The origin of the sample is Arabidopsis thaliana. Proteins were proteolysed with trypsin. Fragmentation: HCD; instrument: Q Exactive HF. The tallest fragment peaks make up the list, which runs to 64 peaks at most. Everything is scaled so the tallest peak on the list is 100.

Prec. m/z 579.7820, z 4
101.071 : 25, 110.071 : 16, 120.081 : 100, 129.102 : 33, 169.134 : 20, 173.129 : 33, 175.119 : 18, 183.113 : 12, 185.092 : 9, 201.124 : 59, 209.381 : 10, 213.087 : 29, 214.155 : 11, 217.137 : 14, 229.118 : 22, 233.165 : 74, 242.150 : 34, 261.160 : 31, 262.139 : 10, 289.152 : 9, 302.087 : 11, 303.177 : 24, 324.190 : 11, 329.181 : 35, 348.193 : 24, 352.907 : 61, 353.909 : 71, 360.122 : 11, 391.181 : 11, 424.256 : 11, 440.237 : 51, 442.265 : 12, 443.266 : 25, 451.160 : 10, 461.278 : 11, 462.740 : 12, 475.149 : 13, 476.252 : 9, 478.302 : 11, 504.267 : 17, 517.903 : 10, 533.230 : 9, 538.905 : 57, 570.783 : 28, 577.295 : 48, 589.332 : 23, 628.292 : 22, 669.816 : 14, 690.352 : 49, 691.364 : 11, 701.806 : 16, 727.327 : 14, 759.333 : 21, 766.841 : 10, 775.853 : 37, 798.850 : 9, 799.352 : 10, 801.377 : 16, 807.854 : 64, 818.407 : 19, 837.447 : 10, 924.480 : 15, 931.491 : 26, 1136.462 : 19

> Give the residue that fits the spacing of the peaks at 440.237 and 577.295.
Observed difference: 137.058. Matching residue: histidine (H). Residue mass: 137.059.

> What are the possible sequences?
1. FLSLQLPDM[Oxidation]DSESFLHHQR (99%)

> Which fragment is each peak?
immonium F 120.08
a2 233.17
y13^2+ 807.85
int(LS) 201.12
y13^3+ 538.91
y3 440.24
y4 577.30
y13-CH4SO^2+ 775.85
int(SLQ) 329.18
int(LQ) 242.15
int(LS-CO) 173.13
b2 261.16
int(PD) 213.09
y9^2+ 570.78
immonium Q 101.07
b4-H2O 443.27
y2 303.18
b3 348.19
b5 589.33
y10^2+ 628.29
y12^2+ 759.33
y1 175.12
y11^2+ 701.81
immonium H 110.07
y7 924.48
y12-CH4SO^2+ 727.33
y11-CH4SO^2+ 669.82
int(PDM[Oxidation]D) 475.15
y7^2+ 462.74
int(LS-H2O) 183.11
int(LSLQ) 442.27
int(LQ-CO) 214.16
b4 461.28
int(PDM[Oxidation]) 360.12
y6 837.45
y13-H2O^2+ isotope 799.35
y13-H2O^2+ 798.85
int(PD-CO) 185.09
y4^2+ 289.15
Likely also present: EVLQWLEDK, charge 2, m/z 580.30; its peaks: b2 229.12, y2 262.14, y3 391.18, y4 504.27, y6 818.41, y7 931.49